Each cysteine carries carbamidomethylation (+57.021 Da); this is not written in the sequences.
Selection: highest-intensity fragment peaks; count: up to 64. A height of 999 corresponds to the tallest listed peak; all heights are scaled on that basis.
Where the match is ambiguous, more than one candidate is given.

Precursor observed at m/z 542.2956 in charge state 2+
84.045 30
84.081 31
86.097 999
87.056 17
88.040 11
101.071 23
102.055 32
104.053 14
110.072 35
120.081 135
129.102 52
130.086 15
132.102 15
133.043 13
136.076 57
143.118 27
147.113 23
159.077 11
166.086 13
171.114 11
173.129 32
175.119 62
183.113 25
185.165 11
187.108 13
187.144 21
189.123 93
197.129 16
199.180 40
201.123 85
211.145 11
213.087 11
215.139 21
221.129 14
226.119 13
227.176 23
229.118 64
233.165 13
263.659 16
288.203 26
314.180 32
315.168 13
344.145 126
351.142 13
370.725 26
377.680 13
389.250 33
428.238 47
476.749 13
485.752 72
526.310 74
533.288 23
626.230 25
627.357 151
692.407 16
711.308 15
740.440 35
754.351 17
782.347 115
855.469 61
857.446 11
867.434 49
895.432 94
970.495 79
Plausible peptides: {"IDDITHTLR": "99%"}
PTMs: none; Elemental formula: C46H78N14O16; Precursor mass error: +4.3 ppm; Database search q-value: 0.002; Protein match: Ankyrin repeat protein 1 (GL50803_0027925, A8B440); Position in protein: 156-164; Taxon: Giardia intestinalis; Neutral mass: 1082.577 Da; Peptide ends: one end was not made by the enzyme; Residues whose order the peaks leave open: none
Labelled peaks: {"175.12": "y1", "288.20": "y2", "389.25": "y3", "526.31": "y4", "263.66": "y4++", "627.36": "y5", "314.18": "y5++", "740.44": "y6", "370.73": "y6++", "855.47": "y7", "428.24": "y7++", "970.50": "y8", "485.75": "y8++", "229.12": "b2", "344.15": "b3", "476.75": "y8-H2O++", "201.12": "a2", "533.29": "p-H2O++", "187.14": "internal-IT-CO", "197.13": "internal-IT-H2O", "215.14": "internal-IT", "86.10": "imm. L/I", "88.04": "imm. D", "110.07": "imm. H"}

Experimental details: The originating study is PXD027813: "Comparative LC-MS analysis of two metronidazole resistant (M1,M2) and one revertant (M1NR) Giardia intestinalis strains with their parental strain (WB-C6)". Organism of origin: Giardia lamblia ATCC 50803. Sample details: material: trophozoite cells; medium: TYI-S-33; strain: WB-C6; genotype: parental, metronidazole sensitive. Protease: trypsin. Acquisition details: instrument Q Exactive Plus, fragmentation HCD.